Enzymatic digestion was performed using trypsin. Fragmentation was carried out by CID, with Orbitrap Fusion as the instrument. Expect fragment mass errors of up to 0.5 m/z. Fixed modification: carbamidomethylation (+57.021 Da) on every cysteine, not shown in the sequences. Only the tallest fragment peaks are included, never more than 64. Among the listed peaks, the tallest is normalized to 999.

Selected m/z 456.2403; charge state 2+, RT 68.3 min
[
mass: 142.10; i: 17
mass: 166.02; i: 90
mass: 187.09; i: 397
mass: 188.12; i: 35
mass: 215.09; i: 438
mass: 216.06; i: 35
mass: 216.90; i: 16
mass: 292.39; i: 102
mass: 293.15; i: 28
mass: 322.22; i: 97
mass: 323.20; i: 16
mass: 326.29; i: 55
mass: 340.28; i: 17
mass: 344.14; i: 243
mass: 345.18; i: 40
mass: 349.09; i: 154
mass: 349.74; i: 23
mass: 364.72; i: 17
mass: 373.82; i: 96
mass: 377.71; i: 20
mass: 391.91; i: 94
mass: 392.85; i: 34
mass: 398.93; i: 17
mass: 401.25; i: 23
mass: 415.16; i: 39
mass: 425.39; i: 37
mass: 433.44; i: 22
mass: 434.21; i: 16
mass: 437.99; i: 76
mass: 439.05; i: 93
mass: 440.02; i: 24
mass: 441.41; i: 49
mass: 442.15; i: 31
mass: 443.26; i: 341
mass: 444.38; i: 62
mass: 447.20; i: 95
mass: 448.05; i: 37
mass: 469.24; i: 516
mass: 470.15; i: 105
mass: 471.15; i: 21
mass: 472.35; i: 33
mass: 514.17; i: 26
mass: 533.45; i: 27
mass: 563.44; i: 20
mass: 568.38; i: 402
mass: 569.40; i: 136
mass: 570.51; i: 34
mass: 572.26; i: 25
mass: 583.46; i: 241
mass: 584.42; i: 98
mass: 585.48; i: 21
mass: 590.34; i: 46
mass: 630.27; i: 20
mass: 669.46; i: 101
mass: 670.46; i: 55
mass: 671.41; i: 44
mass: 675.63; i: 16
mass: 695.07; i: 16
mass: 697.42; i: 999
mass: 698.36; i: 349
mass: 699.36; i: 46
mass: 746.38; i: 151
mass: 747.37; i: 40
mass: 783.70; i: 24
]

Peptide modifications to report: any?
No reportable modification.

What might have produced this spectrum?
DVEVFRF
Confidence in the match: firm, 99%
Could also be: -

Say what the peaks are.
166.02 [y_1], 322.22 [y_2], 469.24 [y_3], 568.38 [y_4], 697.42 [y_5], 349.09 [y_5^2], 215.09 [b_2], 344.14 [b_3], 443.26 [b_4], 590.34 [b_5], 746.38 [b_6], 373.82 [b_6^2], 572.26 [b_5-18], 187.09 [a_2], 447.20 [p-18^2], 444.38 [b_4 M+1], 470.15 [y_3 M+1], 569.40 [y_4 M+1], 698.36 [y_5 M+1], 747.37 [b_6 M+1]